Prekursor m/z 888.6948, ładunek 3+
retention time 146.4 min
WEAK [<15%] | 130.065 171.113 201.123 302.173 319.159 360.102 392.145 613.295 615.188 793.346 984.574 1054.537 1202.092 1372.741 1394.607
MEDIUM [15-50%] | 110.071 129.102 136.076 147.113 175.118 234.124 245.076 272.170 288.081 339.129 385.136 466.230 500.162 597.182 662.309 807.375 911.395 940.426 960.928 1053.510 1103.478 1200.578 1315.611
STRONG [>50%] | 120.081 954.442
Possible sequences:
- (pyro)-QTGDDDEVDDFEDFVFGHFFGDK (secure)
Theoretical neutral mass: 2663.0612 Da | Precursor mass error: +0.5 ppm | Bond coverage: 14 of 22 | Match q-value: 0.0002 | Protein: Pre-B-cell leukemia transcription factor-interacting protein 1 (Pbxip1, Q3TVI8) | Position in protein: 670-692 | Species: Mus musculus | Measured neutral mass: 2663.063 Da
Peak labels: 110.07 imm H; 120.08 imm F; 129.10 y1-H2O+; 147.11 y1+; 245.08 internal DE; 288.08 internal GDD; 319.16 y3+; 360.10 internal DDE; 385.14 b4+; 392.15 internal DFE; 466.23 y4+; 500.16 b5+; 597.18 b6-H2O+; 613.30 y5+; 615.19 b6+; 807.38 y7+; 911.40 y15++; 954.44 y8+; 960.93 y16++; 1053.51 y9+; 1200.58 y10+; 1315.61 y11+

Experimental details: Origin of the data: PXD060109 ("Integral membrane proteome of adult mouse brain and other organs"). The sample is from Mus musculus. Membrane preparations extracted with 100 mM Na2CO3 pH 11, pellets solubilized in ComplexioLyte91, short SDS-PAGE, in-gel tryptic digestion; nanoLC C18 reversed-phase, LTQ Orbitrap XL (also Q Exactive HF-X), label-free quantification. Experimental condition: genotype: wild type; material: bladder; extract: integral membrane fraction (carbonate-extracted); time: adult. The proteins underwent trypsin digestion.